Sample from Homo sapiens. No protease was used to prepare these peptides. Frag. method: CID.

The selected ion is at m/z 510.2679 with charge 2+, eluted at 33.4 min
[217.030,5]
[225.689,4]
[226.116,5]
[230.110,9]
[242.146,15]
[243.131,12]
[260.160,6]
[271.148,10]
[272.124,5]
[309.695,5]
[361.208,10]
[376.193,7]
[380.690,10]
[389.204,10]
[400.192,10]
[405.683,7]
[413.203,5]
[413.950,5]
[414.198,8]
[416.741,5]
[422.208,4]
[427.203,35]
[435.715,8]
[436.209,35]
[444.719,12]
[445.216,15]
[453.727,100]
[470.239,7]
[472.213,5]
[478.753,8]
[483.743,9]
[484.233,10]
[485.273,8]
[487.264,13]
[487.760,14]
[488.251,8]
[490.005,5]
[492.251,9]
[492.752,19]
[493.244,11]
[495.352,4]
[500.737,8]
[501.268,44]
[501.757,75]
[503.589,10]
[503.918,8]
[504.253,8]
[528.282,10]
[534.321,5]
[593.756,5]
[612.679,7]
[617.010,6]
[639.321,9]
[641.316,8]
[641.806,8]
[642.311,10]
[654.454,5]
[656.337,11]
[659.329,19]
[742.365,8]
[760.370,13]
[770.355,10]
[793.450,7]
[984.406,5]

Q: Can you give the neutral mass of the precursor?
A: Applying (m/z − 1.00728) × 2 yields 1018.521 Da.

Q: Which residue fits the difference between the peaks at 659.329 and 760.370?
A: Gap 101.041: threonine (T), residue mass 101.048.

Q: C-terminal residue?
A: It is leucine or isoleucine (L/I).

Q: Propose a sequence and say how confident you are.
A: NREKMTQI
Confidence: confident

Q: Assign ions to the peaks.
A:
- y2-H2O, 242.146
- y2-NH3, 243.131
- y2, 260.160
- b2, 271.148
- y3, 361.208
- b6 2+, 380.690
- b3, 400.192
- b7-H2O 2+, 435.715
- b7-NH3 2+, 436.209
- b7 2+, 444.719
- y4, 492.251
- parent-H2O 2+, 501.268
- parent-NH3 2+, 501.757
- b4, 528.282
- b5-H2O, 641.316
- b5-NH3, 642.311
- b5, 659.329
- b6-H2O, 742.365
- b6, 760.370

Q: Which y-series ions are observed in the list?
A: y2, y3 and y4.

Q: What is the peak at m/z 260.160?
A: The ion observed at m/z 260.160 is y2. It represents the last 2 residues (QI), charge 1+.